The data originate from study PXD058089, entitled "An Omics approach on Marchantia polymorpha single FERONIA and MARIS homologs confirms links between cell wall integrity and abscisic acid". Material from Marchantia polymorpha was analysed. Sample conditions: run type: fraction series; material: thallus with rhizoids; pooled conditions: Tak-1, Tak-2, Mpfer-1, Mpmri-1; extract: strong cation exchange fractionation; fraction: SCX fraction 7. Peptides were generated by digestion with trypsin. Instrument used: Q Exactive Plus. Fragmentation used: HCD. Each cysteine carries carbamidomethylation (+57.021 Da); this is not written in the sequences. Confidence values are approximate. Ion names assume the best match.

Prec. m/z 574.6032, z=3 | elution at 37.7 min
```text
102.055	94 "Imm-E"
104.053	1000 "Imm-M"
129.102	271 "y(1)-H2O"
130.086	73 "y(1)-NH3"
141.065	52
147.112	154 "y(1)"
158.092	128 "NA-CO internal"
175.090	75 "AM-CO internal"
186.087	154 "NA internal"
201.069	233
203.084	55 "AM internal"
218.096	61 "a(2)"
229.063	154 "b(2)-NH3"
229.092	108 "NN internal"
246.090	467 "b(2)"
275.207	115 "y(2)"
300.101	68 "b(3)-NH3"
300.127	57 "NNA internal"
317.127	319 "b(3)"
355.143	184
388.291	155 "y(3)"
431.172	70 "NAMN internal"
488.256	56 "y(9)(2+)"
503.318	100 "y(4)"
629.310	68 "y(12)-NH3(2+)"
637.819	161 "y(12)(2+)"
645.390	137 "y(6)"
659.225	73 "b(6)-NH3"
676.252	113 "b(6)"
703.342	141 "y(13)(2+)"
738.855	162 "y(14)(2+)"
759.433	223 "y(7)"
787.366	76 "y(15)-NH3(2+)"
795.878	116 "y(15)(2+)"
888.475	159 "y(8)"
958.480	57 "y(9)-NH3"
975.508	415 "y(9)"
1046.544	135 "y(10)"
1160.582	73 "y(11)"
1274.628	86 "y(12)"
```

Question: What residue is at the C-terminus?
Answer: Lysine (K)

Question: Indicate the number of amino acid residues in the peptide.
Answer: 16 residues.

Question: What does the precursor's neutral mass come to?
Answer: Taking the proton mass 1.00728 off the m/z and then multiplying by 3 gives 1720.788 Da.

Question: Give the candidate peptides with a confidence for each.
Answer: MNAMNNASENAADLKK
Posterior probability: 0.99
Next best: nothing close

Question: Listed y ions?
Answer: y1, y2, y3, y4, y6, y7, y8, y9, y10, y11, y12, y13, y14 and y15.